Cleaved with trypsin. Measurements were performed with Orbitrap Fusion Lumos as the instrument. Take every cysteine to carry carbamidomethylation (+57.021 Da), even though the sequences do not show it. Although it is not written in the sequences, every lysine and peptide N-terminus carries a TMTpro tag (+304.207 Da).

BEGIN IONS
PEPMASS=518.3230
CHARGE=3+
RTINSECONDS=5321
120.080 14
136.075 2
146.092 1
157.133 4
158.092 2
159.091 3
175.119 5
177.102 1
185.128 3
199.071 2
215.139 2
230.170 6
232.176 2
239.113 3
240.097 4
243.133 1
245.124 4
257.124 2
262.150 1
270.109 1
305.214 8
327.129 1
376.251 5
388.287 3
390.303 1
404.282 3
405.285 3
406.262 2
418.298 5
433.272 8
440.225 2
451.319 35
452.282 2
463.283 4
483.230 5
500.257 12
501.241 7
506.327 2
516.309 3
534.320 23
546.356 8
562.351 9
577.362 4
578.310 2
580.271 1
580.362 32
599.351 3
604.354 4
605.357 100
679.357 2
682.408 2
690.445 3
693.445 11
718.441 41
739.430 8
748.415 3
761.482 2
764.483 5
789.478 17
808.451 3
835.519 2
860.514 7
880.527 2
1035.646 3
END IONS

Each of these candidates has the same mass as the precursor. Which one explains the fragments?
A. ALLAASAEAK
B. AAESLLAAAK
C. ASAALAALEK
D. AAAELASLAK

Result: C, ASAALAALEK.

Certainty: near certain
Fragment assignments:
ion	m/z
y(1)	451.319
y(2)	580.362
y(3)	693.445
y(4)	764.483
y(5)	835.519
b(1)	376.251
b(2)	463.283
b(3)	534.320
b(4)	605.357
b(5)	718.441
b(6)	789.478
b(7)	860.514
y(2)-H2O	562.351
b(3)-H2O	516.309
a(3)	506.327
a(4)	577.362
a(5)	690.445
a(6)	761.482
int. AL-CO	157.133
int. AL	185.128
int. LE-CO	215.139
int. LE	243.133
whole tag	305.214